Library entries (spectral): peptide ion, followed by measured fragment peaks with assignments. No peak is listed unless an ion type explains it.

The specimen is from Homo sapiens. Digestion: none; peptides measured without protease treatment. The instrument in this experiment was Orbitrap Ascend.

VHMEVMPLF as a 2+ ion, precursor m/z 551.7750
120.081 47 imm(F)
166.086 29 y1
183.149 18 int PL-CO
211.144 11 int PL
237.135 8 b2
279.170 5 y2
364.167 3 b6++
368.175 5 b3
376.222 12 y3
497.217 14 b4
568.293 5 a5
596.287 41 b5
699.333 5 a6
727.327 100 b6
824.387 11 b7
909.468 3 a8
937.465 14 b8
Estimated confidence: very high, 99%

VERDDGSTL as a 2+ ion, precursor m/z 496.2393
132.102 32 y1
215.139 12 y2-H2O
233.150 33 y2
421.686 12 b8-H2O++
615.273 21 b5
672.294 61 b6
731.333 20 a7
741.318 84 b7-H2O
759.328 100 b7
842.364 58 b8-H2O
860.375 95 b8
Estimated confidence: very high, 99%

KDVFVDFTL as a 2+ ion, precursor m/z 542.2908
120.081 17 imm(F)
132.102 31 y1
233.150 6 y2
295.165 100 b5++
704.358 11 b6
851.430 6 b7
934.461 4 b8-H2O
952.463 23 b8
Estimated confidence: high, 90%

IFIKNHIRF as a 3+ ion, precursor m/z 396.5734
110.071 10 imm(H)
120.081 56 imm(F)
233.165 43 a2
252.109 6 int NH
435.270 10 y3
529.297 7 y8-NH3++
572.328 26 y4
686.375 59 y5
797.440 7 y6-NH3
814.469 100 y6
927.550 37 y7
1074.623 62 y8
Estimated confidence: very high, 99%

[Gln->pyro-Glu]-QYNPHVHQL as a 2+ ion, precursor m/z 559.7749
110.071 12 imm(H)
132.102 8 y1
136.076 23 imm(Y)
242.150 29 y2-H2O
243.134 35 y2-NH3
247.108 14 a2
260.161 9 y2
389.147 10 b3
623.259 15 b5
722.326 11 b6
730.392 41 y6
859.381 31 b7
987.434 34 b8
1118.537 100 parent
Estimated confidence: very high, 99%